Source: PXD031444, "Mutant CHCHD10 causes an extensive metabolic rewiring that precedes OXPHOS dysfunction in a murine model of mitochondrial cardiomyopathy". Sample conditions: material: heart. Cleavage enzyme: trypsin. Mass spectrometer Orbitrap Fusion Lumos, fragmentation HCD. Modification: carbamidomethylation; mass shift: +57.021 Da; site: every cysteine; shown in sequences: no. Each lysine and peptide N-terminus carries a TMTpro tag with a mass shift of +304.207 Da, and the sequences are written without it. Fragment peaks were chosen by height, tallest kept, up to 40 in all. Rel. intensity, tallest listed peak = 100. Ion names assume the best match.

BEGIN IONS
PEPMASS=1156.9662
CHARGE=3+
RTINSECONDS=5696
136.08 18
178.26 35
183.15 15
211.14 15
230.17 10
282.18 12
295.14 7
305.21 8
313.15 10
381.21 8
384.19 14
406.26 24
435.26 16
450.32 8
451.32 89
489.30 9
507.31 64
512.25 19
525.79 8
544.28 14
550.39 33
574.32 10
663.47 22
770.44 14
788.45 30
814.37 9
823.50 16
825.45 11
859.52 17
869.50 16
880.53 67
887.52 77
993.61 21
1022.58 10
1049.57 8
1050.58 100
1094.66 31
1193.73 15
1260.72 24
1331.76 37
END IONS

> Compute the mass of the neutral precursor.
That works out to 3467.877 Da: (m/z − 1.00728) × 3.

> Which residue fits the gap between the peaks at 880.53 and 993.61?
It works out to 113.08, which fits leucine or isoleucine (L/I) (residue mass 113.08).

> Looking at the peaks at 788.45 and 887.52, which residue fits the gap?
For a gap of 99.07, the match is valine (V), with residue mass 99.07.

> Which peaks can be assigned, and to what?
136.08: imm Y
183.15: int PL-28
211.14: int PL
282.18: int PLA
305.21: tag ion
313.15: int APGS
381.21: int PPSV
384.19: int PGSAA
406.26: b1
451.32: y1
489.30: b2-18
507.31: b2
512.25: int PGSAAQ
544.28: int PPSVY
550.39: y2
663.47: y3
770.44: b5-18
788.45: b5
823.50: y4
859.52: a6
869.50: b6-18
880.53: y5
887.52: b6
993.61: y6
1022.58: a7
1050.58: b7
1094.66: y7
1193.73: y8
1260.72: b9
1331.76: b10

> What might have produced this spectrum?
TTPPSVYPLAPGSAAQTNSMVTLGCLVK (confidence 0.99)

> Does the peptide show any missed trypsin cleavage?
No missed sites.

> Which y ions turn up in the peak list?
y1, y2, y3, y4, y5, y6, y7 and y8.

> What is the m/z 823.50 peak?
m/z 823.50 represents y4, namely the last 4 residues (CLVK), charge 1+.